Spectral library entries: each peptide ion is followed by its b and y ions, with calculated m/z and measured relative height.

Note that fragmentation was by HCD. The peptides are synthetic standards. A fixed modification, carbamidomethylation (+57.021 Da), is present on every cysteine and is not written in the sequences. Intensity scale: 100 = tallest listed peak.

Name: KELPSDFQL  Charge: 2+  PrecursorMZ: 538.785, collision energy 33
mz: 132.102, int: 27 <y1>
mz: 258.145, int: 7 <b2>
mz: 260.160, int: 7 <y2>
mz: 335.674, int: 2 <b6^2+>
mz: 371.229, int: 48 <b3>
mz: 407.229, int: 2 <y3>
mz: 468.282, int: 4 <b4>
mz: 555.314, int: 5 <b5>
mz: 670.341, int: 100 <b6>
mz: 706.341, int: 9 <y6>
mz: 817.409, int: 27 <b7>
mz: 819.425, int: 1 <y7>
mz: 945.468, int: 12 <b8>

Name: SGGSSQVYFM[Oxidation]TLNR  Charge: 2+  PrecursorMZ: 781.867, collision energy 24
mz: 145.061, int: 2 <b2>
mz: 175.119, int: 6 <y1>
mz: 202.082, int: 4 <b3>
mz: 289.114, int: 10 <b4>
mz: 289.162, int: 14 <y2>
mz: 376.146, int: 5 <b5>
mz: 402.246, int: 6 <y3>
mz: 503.294, int: 17 <y4>
mz: 504.205, int: 16 <b6>
mz: 530.268, int: 1 <y8^2+>
mz: 594.298, int: 3 <y9^2+>
mz: 603.273, int: 36 <b7>
mz: 637.814, int: 4 <y10^2+>
mz: 650.329, int: 20 <y5>
mz: 681.330, int: 2 <y11^2+>
mz: 709.840, int: 4 <y12^2+>
mz: 738.351, int: 5 <y13^2+>
mz: 766.337, int: 13 <b8>
mz: 797.397, int: 47 <y6>
mz: 913.405, int: 5 <b9>
mz: 960.461, int: 100 <y7>
mz: 1059.529, int: 44 <y8>
mz: 1161.488, int: 1 <b11>
mz: 1187.588, int: 15 <y9>
mz: 1274.620, int: 11 <y10>
mz: 1388.615, int: 2 <b13>

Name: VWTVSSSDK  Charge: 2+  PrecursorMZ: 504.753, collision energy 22
mz: 286.155, int: 46 <b2>
mz: 387.203, int: 6 <b3>
mz: 436.204, int: 2 <y4>
mz: 455.219, int: 8 <y8^2+>
mz: 523.236, int: 10 <y5>
mz: 622.304, int: 12 <y6>
mz: 723.352, int: 100 <y7>
mz: 909.431, int: 11 <y8>

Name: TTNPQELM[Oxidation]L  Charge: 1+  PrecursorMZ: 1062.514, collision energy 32
mz: 203.103, int: 5 <b2>
mz: 279.137, int: 19 <y2>
mz: 317.146, int: 15 <b3>
mz: 392.221, int: 12 <y3>
mz: 414.198, int: 9 <b4>
mz: 521.264, int: 5 <y4>
mz: 542.257, int: 14 <b5>
mz: 671.299, int: 31 <b6>
mz: 746.375, int: 100 <y6>
mz: 784.384, int: 25 <b7>
mz: 931.419, int: 6 <b8>

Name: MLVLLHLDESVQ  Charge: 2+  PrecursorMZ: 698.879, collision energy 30
mz: 147.076, int: 100 <y1>
mz: 245.132, int: 23 <b2>
mz: 246.145, int: 16 <y2>
mz: 333.177, int: 2 <y3>
mz: 344.200, int: 11 <b3>
mz: 457.284, int: 6 <b4>
mz: 462.219, int: 3 <y4>
mz: 532.794, int: 1 <b9^2+>
mz: 570.368, int: 3 <b5>
mz: 576.310, int: 2 <b10^2+>
mz: 576.817, int: 1 <y10^2+>
mz: 707.427, int: 15 <b6>
mz: 820.511, int: 15 <b7>
mz: 827.389, int: 3 <y7>
mz: 935.538, int: 11 <b8>
mz: 940.473, int: 3 <y8>
mz: 1053.557, int: 6 <y9>
mz: 1064.581, int: 19 <b9>
mz: 1151.613, int: 25 <b10>
mz: 1152.626, int: 19 <y10>
mz: 1250.681, int: 7 <b11>

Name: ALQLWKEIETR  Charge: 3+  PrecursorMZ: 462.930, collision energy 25
mz: 175.119, int: 2 <y1>
mz: 185.128, int: 26 <b2>
mz: 276.167, int: 12 <y2>
mz: 313.187, int: 13 <b3>
mz: 388.219, int: 17 <y6^2+>
mz: 405.209, int: 16 <y3>
mz: 435.248, int: 3 <b7^2+>
mz: 481.259, int: 30 <y7^2+>
mz: 518.293, int: 12 <y4>
mz: 537.801, int: 47 <y8^2+>
mz: 601.830, int: 100 <y9^2+>
mz: 647.336, int: 19 <y5>
mz: 658.372, int: 17 <y10^2+>
mz: 775.431, int: 13 <y6>
mz: 869.488, int: 8 <b7>
mz: 961.510, int: 10 <y7>

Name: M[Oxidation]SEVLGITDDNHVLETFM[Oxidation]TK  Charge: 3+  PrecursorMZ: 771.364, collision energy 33
mz: 147.113, int: 16 <y1>
mz: 235.075, int: 94 <b2>
mz: 248.160, int: 25 <y2>
mz: 364.117, int: 100 <b3>
mz: 395.196, int: 18 <y3>
mz: 463.186, int: 31 <b4>
mz: 542.264, int: 11 <y4>
mz: 561.287, int: 8 <y9^2+>
mz: 576.270, int: 4 <b5>
mz: 618.308, int: 4 <y10^2+>
mz: 633.291, int: 2 <b6>
mz: 643.312, int: 26 <y5>
mz: 675.822, int: 4 <y11^2+>
mz: 733.335, int: 4 <y12^2+>
mz: 772.355, int: 43 <y6>
mz: 783.859, int: 33 <y13^2+>
mz: 840.401, int: 9 <y14^2+>
mz: 868.912, int: 55 <y15^2+>
mz: 885.439, int: 45 <y7>
mz: 925.454, int: 36 <y16^2+>
mz: 962.450, int: 3 <b9>
mz: 974.988, int: 16 <y17^2+>
mz: 984.507, int: 18 <y8>
mz: 1566.710, int: 4 <y13>

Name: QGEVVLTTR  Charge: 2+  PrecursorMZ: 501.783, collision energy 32
mz: 175.119, int: 9 <y1>
mz: 186.087, int: 8 <b2>
mz: 276.167, int: 7 <y2>
mz: 315.130, int: 13 <b3>
mz: 377.214, int: 36 <y3>
mz: 414.198, int: 2 <b4>
mz: 490.298, int: 100 <y4>
mz: 589.367, int: 92 <y5>
mz: 688.435, int: 41 <y6>
mz: 817.478, int: 27 <y7>
mz: 874.499, int: 24 <y8>

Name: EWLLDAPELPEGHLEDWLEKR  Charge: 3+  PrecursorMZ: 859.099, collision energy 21
mz: 175.119, int: 2 <y1>
mz: 316.129, int: 28 <b2>
mz: 429.213, int: 23 <b3>
mz: 542.297, int: 9 <b4>
mz: 657.324, int: 4 <b5>
mz: 728.361, int: 13 <b6>
mz: 754.878, int: 11 <y12^2+>
mz: 811.420, int: 4 <y13^2+>
mz: 924.468, int: 100 <y15^2+>
mz: 959.987, int: 45 <y16^2+>
mz: 1017.500, int: 83 <y17^2+>
mz: 1074.042, int: 49 <y18^2+>
mz: 1130.584, int: 30 <y19^2+>

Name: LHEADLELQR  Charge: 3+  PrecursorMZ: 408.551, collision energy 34
mz: 175.119, int: 46 <y1>
mz: 208.634, int: 4 <y3^2+>
mz: 226.119, int: 3 <b4^2+>
mz: 251.150, int: 72 <b2>
mz: 283.632, int: 2 <b5^2+>
mz: 303.178, int: 48 <y2>
mz: 380.193, int: 37 <b3>
mz: 416.262, int: 100 <y3>
mz: 451.230, int: 10 <b4>
mz: 545.304, int: 36 <y4>
mz: 566.257, int: 57 <b5>
mz: 658.388, int: 2 <y5>
mz: 679.341, int: 13 <b6>
mz: 808.384, int: 3 <b7>

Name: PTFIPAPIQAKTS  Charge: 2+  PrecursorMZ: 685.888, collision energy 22
mz: 199.108, int: 10 <b2>
mz: 207.098, int: 2 <y2>
mz: 335.193, int: 4 <y3>
mz: 346.176, int: 40 <b3>
mz: 406.230, int: 4 <y4>
mz: 456.761, int: 4 <y9^2+>
mz: 459.260, int: 64 <b4>
mz: 534.288, int: 3 <y5>
mz: 556.313, int: 2 <b5>
mz: 582.842, int: 1 <b11^2+>
mz: 627.350, int: 6 <b6>
mz: 633.366, int: 10 <b12^2+>
mz: 744.425, int: 9 <y7>
mz: 815.462, int: 3 <y8>
mz: 837.487, int: 2 <b8>
mz: 912.515, int: 100 <y9>
mz: 965.545, int: 2 <b9>
mz: 1025.599, int: 6 <y10>
mz: 1036.583, int: 4 <b10>
mz: 1164.678, int: 1 <b11>
mz: 1172.667, int: 6 <y11>
mz: 1273.715, int: 2 <y12>

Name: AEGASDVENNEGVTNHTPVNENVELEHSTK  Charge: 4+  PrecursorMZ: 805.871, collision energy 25
mz: 147.113, int: 4 <y1>
mz: 201.087, int: 70 <b2>
mz: 248.160, int: 2 <y2>
mz: 258.108, int: 64 <b3>
mz: 301.151, int: 32 <y5^2+>
mz: 329.146, int: 43 <b4>
mz: 335.193, int: 9 <y3>
mz: 416.178, int: 11 <b5>
mz: 422.214, int: 4 <y7^2+>
mz: 471.748, int: 2 <y8^2+>
mz: 472.251, int: 15 <y4>
mz: 528.770, int: 11 <y9^2+>
mz: 531.205, int: 19 <b6>
mz: 593.291, int: 4 <y10^2+>
mz: 601.294, int: 11 <y5>
mz: 630.273, int: 21 <b7>
mz: 650.312, int: 19 <y11^2+>
mz: 683.340, int: 2 <y18^3+>
mz: 702.347, int: 13 <y19^3+>
mz: 714.378, int: 19 <y6>
mz: 745.361, int: 9 <y20^3+>
mz: 748.373, int: 26 <y13^2+>
mz: 759.316, int: 6 <b8>
mz: 783.375, int: 13 <y21^3+>
mz: 798.897, int: 9 <y14^2+>
mz: 821.390, int: 38 <y22^3+>
mz: 843.421, int: 38 <y7>
mz: 863.369, int: 4 <b17^2+>
mz: 864.404, int: 96 <y23^3+>
mz: 867.426, int: 6 <y15^2+>
mz: 897.427, int: 49 <y24^3+>
mz: 924.448, int: 11 <y16^2+>
mz: 935.769, int: 47 <y25^3+>
mz: 942.489, int: 11 <y8>
mz: 961.430, int: 6 <b19^2+>
mz: 964.780, int: 100 <y26^3+>
mz: 974.972, int: 28 <y17^2+>
mz: 987.401, int: 2 <b10>
mz: 988.459, int: 17 <y27^3+>
mz: 1007.466, int: 83 <y28^3+>
mz: 1018.451, int: 4 <b20^2+>
mz: 1024.506, int: 4 <y18^2+>
mz: 1025.457, int: 2 <b29^3+>
mz: 1053.016, int: 28 <y19^2+>
mz: 1056.532, int: 9 <y9>
mz: 1082.973, int: 6 <b21^2+>
mz: 1117.538, int: 11 <y20^2+>
mz: 1139.994, int: 6 <b22^2+>
mz: 1174.559, int: 11 <y21^2+>
mz: 1185.575, int: 2 <y10>
mz: 1231.581, int: 15 <y22^2+>
mz: 1296.102, int: 15 <y23^2+>
mz: 1299.618, int: 6 <y11>
mz: 1345.636, int: 2 <y24^2+>
mz: 1495.739, int: 6 <y13>

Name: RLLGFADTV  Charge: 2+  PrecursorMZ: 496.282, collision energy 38
mz: 118.086, int: 20 <y1>
mz: 219.134, int: 19 <y2>
mz: 270.192, int: 4 <b2>
mz: 383.277, int: 7 <b3>
mz: 440.298, int: 23 <b4>
mz: 587.366, int: 42 <b5>
mz: 658.404, int: 24 <b6>
mz: 773.430, int: 100 <b7>
mz: 874.478, int: 5 <b8>